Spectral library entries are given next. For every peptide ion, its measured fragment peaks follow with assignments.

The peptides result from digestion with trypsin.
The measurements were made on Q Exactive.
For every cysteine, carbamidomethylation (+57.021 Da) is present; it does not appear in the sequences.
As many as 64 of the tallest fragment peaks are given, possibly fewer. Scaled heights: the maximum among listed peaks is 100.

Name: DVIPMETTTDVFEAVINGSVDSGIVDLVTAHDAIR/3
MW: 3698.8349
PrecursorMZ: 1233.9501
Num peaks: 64
277.118 6 int. FE
328.188 9 b3
348.155 9 int. FEA
358.143 42 int. PME
359.240 20 y3
385.257 10
419.229 5
441.180 5
459.190 16 int. PMET
474.267 14 y4
524.218 7
560.236 4 int. PMETT
611.326 35 y5
643.276 8
650.351 11
682.362 24 y6
733.902 5 y14^2+
758.306 11
776.313 30
783.412 64 y7
847.383 7
856.503 4
857.373 16
875.380 27
882.479 39 y8
995.565 64 y9
1022.449 10
1076.578 4
1110.592 75 y10
1128.558 5
1151.491 20
1209.659 64 y11
1212.636 13
1222.531 29
1299.681 6
1321.605 10
1322.739 9 y12
1379.766 32 y13
1458.739 5
1466.796 73 y14
1480.762 12
1508.764 5
1514.771 5
1541.755 5
1564.793 9 y15-NH3
1567.791 16
1581.824 62 y15
1678.822 9
1680.892 26 y16
1767.909 15 y17
1807.942 4
1824.946 51 y18
1920.963 7 y19-H2O
1938.989 100 y19
2052.078 52 y20
2151.112 11
2222.160 15 y22
2498.257 30
2712.390 9 y26
2997.469 6
3145.555 14
3372.639 28 y32
3374.640 10
3649.733 4
Certainty: 98%

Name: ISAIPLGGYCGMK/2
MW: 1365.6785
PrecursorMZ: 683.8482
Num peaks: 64
110.072 10
120.081 2
129.103 4 y1-H2O
130.087 2 y1-NH3
136.076 3 Imm-Y
147.113 5 y1
157.134 6
159.077 2 int. SA
173.129 2 a2
175.119 1
181.108 2
183.113 18 b2-H2O
183.149 7 int. IP-CO
201.123 4 b2
209.103 5
209.128 3
211.144 3 int. IP
212.103 2
226.119 2
244.166 2 a3
254.150 43 b3-H2O
257.161 5
272.161 17 b3
285.156 6
305.182 2
311.172 3
335.175 2 y3
343.136 3
343.234 4
357.249 7
420.209 2
460.255 2
488.250 2 int. PLGGY
495.205 10 y4
550.209 1
583.269 2
626.206 2
648.280 3 int. PLGGYC
650.362 3
658.271 3 y5
673.364 8
705.302 2
715.290 5 y6
716.433 2
760.346 5
772.312 28 y7
801.459 2
836.342 3
854.354 2
868.405 5
885.396 13 y8
910.475 3
910.961 2
964.438 5
982.449 100 y9
984.435 3
1027.556 13
1082.500 6
1095.532 2 y10
1165.613 2
1166.589 1
1312.690 2
1622.850 3
1709.874 4
Certainty: 98%

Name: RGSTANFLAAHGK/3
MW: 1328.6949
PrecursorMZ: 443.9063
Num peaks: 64
102.055 8
110.072 67 Imm-H
120.081 76 Imm-F
129.102 52 y1-H2O
130.086 14 y1-NH3
136.076 47
141.066 6
143.118 13
147.113 24 y1
159.077 7
171.113 9
175.119 28
187.072 13
195.088 9
200.140 11
204.134 9 y2
209.103 15
209.140 13
216.135 7
223.108 7
226.119 9
230.077 6
237.135 11
280.141 14 int. AAH
312.177 24
341.194 28 y3
347.183 6
363.188 12
365.193 18
377.193 8
383.215 43
402.209 26 b4
412.231 14 y4
434.225 16
473.247 34 b5
483.268 55 y5
523.276 11
533.294 20
546.280 18
559.295 15 a6
587.290 100 b6
596.352 28 y6
604.332 6
615.289 12
633.311 11
634.310 17
635.389 13
659.372 11
706.363 48 a7
717.412 9
731.382 6
734.359 31 b7
734.422 12
743.422 9 y7
760.419 22
763.357 9
864.403 17
929.515 9
935.499 14
954.527 76
963.476 8
1169.657 10
1227.569 9
1266.706 50
Certainty: 99%

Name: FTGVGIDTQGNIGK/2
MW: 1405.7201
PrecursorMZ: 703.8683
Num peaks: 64
120.081 55 Imm-F
129.103 33 y1-H2O
130.086 5 y1-NH3
136.062 3
136.075 3
143.118 9 int. GI-CO
147.113 8 y1
157.097 5 int. GV
159.076 4 int. TG
171.113 5 int. GI
176.107 40
186.091 2
186.124 3 y2-H2O
204.134 23 y2
215.139 2
221.129 39 a2
230.150 4
231.113 25 b2-H2O
249.124 25 b2
258.145 5 int. TGV
261.124 2
288.134 65 b3-H2O
297.156 4
299.208 4 y3-H2O
300.132 3 int. QGN
306.145 19 b3
315.166 5 int. TGVG
317.218 9 y3
359.208 8
360.191 3
377.219 24
387.186 3 int. GIDT
395.219 2
400.257 2
401.180 2 int. TQGN
416.231 3
427.229 7
431.262 9 y4
473.279 2
488.283 30 y5
497.235 3
514.261 3
516.207 5
599.318 6 y6-NH3
612.263 5
616.342 9 y6
629.289 13
668.300 2
686.311 4
717.387 38 y7
782.373 8
797.377 2
799.390 8
814.407 3 y8-H2O
815.396 7 y8-NH3
832.417 74 y8
945.498 15 y9
967.487 4
984.520 5 y10-H2O
985.501 13 y10-NH3
1002.520 100 y10
1101.586 7 y11
1158.609 25 y12
1407.700 32
Certainty: 99%

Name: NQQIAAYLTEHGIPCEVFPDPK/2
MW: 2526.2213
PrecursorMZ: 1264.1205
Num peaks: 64
226.081 3 b2-NH3
226.155 13 y2-H2O
243.109 20 b2
244.166 100 y2
257.125 3 int. QQ
268.963 3
302.897 4
329.968 3
337.113 5
354.141 7 b3-NH3
371.168 26 b3
387.133 7 int. PCE
388.556 8
388.583 15
388.630 6
391.370 4
391.737 4
397.641 4
455.682 3
456.246 22 y4
484.252 15 b4
486.200 5 int. PCEV
519.264 5
528.164 3
537.685 4
538.262 12 b5-NH3
555.289 8 b5
580.196 4
603.313 25 y5
605.278 6
609.303 7 b6-NH3
626.324 6 b6
633.269 7 int. PCEVF
644.299 4
729.329 5
772.361 8 b7-NH3
803.378 5
845.351 36
871.445 7
872.453 13
885.443 11 b8-NH3
956.486 14
1088.509 78 y9
1103.546 7
1152.509 22
1246.583 6
1258.613 18 y11
1326.643 54 b12
1382.607 13
1395.674 12 y12
1411.728 15 a13
1439.718 65 b13
1495.692 7
1554.209 21
1554.460 42
1625.752 7 y14
1729.787 18
1800.809 8
1801.842 8
1900.888 8
1923.904 9
2283.042 4
2284.042 53
2325.836 7
Certainty: 99%